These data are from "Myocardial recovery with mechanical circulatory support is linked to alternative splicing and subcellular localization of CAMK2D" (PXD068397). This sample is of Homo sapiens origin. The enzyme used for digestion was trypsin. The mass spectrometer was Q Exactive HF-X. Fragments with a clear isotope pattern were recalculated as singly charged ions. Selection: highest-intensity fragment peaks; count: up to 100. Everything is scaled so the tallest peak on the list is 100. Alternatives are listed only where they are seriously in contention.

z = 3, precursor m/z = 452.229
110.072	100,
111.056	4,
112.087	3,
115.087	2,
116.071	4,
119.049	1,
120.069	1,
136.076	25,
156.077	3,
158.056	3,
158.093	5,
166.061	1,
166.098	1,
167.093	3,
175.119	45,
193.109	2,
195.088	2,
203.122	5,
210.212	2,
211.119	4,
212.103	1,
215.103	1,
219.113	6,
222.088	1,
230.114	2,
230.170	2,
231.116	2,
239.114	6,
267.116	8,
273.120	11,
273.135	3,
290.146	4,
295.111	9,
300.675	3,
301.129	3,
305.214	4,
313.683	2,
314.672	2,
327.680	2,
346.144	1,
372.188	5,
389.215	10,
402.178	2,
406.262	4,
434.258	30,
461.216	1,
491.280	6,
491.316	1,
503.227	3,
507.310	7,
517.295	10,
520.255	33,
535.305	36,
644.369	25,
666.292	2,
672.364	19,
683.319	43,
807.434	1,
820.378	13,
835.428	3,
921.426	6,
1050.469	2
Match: [+304.2071]-ETHYMVDR
Match probability: 0.99
Modified residues: a TMTpro tag on the N-terminus | Calculated mass: 1353.6672 Da | Source protein: Titin (TTN, Q8WZ42) | Position in protein: 19084-19091 | Stretches of unproven order: none
Fragment annotation:
y1 175.119
y2 290.146
y3 389.215
y4 520.255
y5 683.319
y6 820.378
y7 921.426
y7^2 461.216
b1 434.258
b2 535.305
b3 672.364
b4 835.428
y1-NH3 158.093
y2-NH3 273.120
y3-NH3 372.188
y4-NH3 503.227
y5-NH3 666.292
y6-NH3^2 402.178
b2-H2O 517.295
b3-H2O^2 327.680
a1 406.262
a2 507.310
a3 644.369
a4 807.434
int. MV-CO 203.122
int. TH-CO 211.119
int. VD 215.103
int. MV 231.116
int. TH 239.114
int. YM-CO 267.116
int. HY-CO 273.135
int. YM 295.111
int. HY 301.129
int. MVD 346.144
imm H 110.072
imm R-NH3 112.087
imm Y 136.076
tag ion 305.214